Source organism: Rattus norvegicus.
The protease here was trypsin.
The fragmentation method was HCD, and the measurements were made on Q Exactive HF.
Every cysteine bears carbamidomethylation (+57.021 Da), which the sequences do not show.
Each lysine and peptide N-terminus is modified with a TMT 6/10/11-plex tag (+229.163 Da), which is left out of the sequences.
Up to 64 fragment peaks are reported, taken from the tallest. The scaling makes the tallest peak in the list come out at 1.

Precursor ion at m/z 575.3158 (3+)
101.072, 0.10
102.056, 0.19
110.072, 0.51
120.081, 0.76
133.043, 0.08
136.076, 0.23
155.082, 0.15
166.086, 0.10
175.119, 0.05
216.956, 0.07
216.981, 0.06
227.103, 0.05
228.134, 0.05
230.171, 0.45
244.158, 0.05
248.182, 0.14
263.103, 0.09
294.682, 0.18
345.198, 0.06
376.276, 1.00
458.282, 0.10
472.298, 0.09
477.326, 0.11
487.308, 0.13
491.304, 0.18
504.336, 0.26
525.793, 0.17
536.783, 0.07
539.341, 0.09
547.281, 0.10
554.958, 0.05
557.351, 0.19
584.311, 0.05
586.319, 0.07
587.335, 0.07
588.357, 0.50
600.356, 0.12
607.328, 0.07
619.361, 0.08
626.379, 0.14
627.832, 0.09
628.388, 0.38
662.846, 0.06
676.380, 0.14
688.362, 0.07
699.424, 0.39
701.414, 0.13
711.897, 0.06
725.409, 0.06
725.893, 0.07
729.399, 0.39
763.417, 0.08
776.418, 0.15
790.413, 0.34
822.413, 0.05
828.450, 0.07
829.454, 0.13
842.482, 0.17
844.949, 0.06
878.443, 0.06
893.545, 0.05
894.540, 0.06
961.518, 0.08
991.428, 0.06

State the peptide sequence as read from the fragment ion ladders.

Precursor m/z 575.3158 at 3+ works out to 1722.926 Da neutral mass.

y series from the C-terminal end, starting value H2O + H+ (19.018):
y1 376.276: +357.258 = K(+229.16)
y2 504.336: +128.060 = Q
y3 619.361: +115.025 = D
y4 676.380: +57.019 = G
y5 763.417: +87.037 = S
y6 878.443: +115.026 = D
From: last y ion; to: whole peptide (MH+); difference: 845.49 = an unresolved gap

b ions, from the N-terminus, starting at a proton (1.007):
b1 345.198: +344.191 = D with the terminal +229.16
b2 458.282: +113.084 = L/I
b3 557.351: +99.069 = V
b4 628.388: +71.037 = A
b5 699.424: +71.036 = A
b7 961.518: +262.094 = a gap that fits D + F, or M + M (order open)

Across the two ladders, b 699.424 to the complement of y 878.443: 147.07 = F

DLVAAFDSGDQK is the matched peptide, and its calculated mass is 1722.919 Da. These steps cannot tell L from I.

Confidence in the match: 0.99
Fragment ions: 101.072 [Imm-Q], 120.081 [Imm-F], 230.171 [intact tag], 244.158 [y2-NH3^2], 345.198 [b1], 376.276 [y1], 458.282 [b2], 487.308 [y2-NH3], 504.336 [y2], 539.341 [b3-H2O], 557.351 [b3], 619.361 [y3], 628.388 [b4], 676.380 [y4], 699.424 [b5], 763.417 [y5], 878.443 [y6], 961.518 [b7]